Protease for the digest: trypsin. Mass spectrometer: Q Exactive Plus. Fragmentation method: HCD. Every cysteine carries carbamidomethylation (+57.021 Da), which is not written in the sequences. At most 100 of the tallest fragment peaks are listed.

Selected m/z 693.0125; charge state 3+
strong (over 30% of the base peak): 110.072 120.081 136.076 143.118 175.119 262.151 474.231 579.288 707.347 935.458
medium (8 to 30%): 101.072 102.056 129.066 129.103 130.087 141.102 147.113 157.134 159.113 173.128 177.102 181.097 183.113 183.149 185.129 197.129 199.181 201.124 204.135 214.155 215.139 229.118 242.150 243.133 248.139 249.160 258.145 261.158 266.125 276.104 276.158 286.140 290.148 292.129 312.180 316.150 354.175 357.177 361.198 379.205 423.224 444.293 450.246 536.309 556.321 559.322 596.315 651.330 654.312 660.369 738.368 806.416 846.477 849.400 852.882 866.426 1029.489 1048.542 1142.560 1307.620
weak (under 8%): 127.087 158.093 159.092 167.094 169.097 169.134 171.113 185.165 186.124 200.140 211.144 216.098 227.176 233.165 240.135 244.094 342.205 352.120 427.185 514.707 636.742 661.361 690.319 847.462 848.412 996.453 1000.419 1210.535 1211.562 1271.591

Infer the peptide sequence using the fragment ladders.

The precursor ion at m/z 693.0125 carries charge 3+, so its neutral mass is 2076.016 Da.

The y ladder begins at 19.018 (water plus a proton) and is read from the C-terminus:
y1 147.113: +128.095 = K
y2 276.158: +129.045 = E
y3 423.224: +147.066 = F
y4 536.309: +113.085 = L/I
y5 651.330: +115.021 = D
y6 738.368: +87.038 = S
y7 866.426: +128.058 = Q
y8 1029.489: +163.063 = Y
Spacing between the final y ion and MH+: 1047.53 = a gap that this step does not resolve

With a proton (1.007) as the starting point, the b ladder from the N-terminus reads:
b2 266.125: +265.118 = a gap consistent with H + Q
b3 379.205: +113.080 = L/I
b4 450.246: +71.041 = A
b5 579.288: +129.042 = E
b6 707.347: +128.059 = Q
b7 806.416: +99.069 = V
b8 935.458: +129.042 = E
b9 1048.542: +113.084 = L/I

These singly charged ions give only part of the sequence: [265.118 Da]LAEQVELYQSDLFEK. L = Leu or Ile.

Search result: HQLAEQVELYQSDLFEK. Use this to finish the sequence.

HQ weighs 265.117, for the gap of 265.118.
The peptide's calculated mass is 2076.016 Da.

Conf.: 99%
Peak annotations: [(147.113, "y1"), (276.158, "y2"), (423.224, "y3"), (536.309, "y4"), (651.330, "y5"), (738.368, "y6"), (866.426, "y7"), (1029.489, "y8"), (266.125, "b2"), (379.205, "b3"), (450.246, "b4"), (579.288, "b5"), (290.148, "b5^2+"), (707.347, "b6"), (354.175, "b6^2+"), (806.416, "b7"), (935.458, "b8"), (1048.542, "b9"), (129.103, "y1-H2O"), (130.087, "y1-NH3"), (258.145, "y2-H2O"), (848.412, "y7-H2O"), (849.400, "y7-NH3"), (361.198, "b3-H2O"), (690.319, "b6-NH3"), (316.150, "internal-SDL"), (342.205, "internal-VEL"), (357.177, "internal-EQV"), (101.072, "imm Q"), (102.056, "imm E"), (110.072, "imm H"), (120.081, "imm F"), (136.076, "imm Y")]